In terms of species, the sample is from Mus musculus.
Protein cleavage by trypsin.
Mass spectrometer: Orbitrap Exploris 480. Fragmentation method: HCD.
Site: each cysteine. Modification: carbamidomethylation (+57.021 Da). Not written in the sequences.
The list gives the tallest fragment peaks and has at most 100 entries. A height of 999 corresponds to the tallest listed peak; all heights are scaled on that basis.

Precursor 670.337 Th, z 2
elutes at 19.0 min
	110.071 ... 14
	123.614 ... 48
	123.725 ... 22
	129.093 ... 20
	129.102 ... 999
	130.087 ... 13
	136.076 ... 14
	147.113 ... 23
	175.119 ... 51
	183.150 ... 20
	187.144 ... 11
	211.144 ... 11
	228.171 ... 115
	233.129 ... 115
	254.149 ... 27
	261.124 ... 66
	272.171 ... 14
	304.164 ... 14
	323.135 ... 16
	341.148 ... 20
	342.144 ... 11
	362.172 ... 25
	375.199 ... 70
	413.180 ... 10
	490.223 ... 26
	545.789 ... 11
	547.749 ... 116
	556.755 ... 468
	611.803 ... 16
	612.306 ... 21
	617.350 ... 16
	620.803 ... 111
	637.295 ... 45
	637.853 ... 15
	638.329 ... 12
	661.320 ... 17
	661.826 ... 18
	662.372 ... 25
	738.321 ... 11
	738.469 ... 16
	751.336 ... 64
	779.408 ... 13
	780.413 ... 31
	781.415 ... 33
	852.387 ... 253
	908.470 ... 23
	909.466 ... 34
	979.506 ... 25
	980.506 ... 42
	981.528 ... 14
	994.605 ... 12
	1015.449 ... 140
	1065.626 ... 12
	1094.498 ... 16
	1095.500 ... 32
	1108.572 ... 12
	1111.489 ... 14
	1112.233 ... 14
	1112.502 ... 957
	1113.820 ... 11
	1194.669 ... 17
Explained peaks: 175.119 y1 +R | 304.164 y2 +E | 375.199 y3 +A | 490.223 y4 +D | 637.295 y5 +F | 751.336 y6 +N | 852.387 y7 +T | 1015.449 y8 +Y | 1112.502 y9 +P | 556.755 y9 2+ | 620.803 y10 2+ +K | 228.171 b2 +VK | 1094.498 y9-H2O | 547.749 y9-H2O 2+ | 611.803 y10-H2O 2+ | 211.144 b2-NH3 | 661.826 precursor-NH3 2+ | 233.129 internal-PY-CO | 261.124 internal-PY | 362.172 internal-PYT | 136.076 imm(Y) | 612.306 y10-H2O 2+ M+1
Top hit: VKPYTNFDAER - 99%
PTMs: none
Elemental formula: C60H90N16O19
Calculated mass: 1338.6568 Da
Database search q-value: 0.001
Source protein: Annexin A2 (Anxa2, P07356)
Organism: Mus musculus
Measured neutral mass: 1338.659 Da
Termini: one end was not made by the enzyme
Stretches of unproven order: none